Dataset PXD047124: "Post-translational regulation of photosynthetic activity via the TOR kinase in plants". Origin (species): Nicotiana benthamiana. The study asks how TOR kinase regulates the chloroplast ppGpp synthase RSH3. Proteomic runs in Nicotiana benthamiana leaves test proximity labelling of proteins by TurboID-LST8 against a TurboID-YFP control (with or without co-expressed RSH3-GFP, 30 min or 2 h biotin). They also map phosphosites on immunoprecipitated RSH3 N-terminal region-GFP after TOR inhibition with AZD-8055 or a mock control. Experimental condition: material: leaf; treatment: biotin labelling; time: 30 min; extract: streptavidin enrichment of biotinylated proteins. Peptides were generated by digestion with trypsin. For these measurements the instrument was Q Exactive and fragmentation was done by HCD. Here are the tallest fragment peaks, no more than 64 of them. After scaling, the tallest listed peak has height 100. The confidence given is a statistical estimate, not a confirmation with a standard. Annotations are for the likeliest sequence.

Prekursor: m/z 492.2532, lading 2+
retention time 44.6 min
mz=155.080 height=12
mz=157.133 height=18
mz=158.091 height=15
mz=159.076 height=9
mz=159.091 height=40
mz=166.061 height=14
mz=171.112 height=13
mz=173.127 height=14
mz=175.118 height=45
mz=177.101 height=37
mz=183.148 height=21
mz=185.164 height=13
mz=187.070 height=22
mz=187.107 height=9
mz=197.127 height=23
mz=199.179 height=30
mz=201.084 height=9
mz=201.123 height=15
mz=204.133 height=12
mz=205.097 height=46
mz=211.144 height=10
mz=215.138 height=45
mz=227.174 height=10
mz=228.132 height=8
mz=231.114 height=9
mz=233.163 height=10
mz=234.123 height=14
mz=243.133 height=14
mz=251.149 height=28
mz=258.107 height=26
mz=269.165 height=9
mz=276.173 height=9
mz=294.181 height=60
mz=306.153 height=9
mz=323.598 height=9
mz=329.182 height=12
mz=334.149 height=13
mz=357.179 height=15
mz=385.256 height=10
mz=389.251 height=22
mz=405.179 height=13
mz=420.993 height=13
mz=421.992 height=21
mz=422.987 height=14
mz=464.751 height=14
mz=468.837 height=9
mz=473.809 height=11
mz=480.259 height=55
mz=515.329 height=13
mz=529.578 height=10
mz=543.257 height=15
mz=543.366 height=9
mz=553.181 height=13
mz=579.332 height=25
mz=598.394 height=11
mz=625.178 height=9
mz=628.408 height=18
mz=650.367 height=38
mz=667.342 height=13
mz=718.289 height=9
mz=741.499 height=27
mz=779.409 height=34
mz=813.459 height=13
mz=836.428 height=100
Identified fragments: y7 at 836.43 | y2 at 294.18 | y3 at 480.26 | b2 at 205.10 | Imm-W at 159.09 | y5 at 650.37 | a2 at 177.10 | y6 at 779.41 | internal-GEA at 258.11 | y4 at 579.33 | internal-GEAV at 357.18 | b4 at 405.18 | y2-H2O at 276.17
Suggested sequence: FGEAVWFK
Match confidence: 99%
Next best: -
PTMs: none
Formula: C50H66N10O11
Calculated mass: 982.4913 Da
Mass error: +0.6 ppm
Matched intensity: 39%
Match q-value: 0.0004
Residues the ladder does not order: F7-K8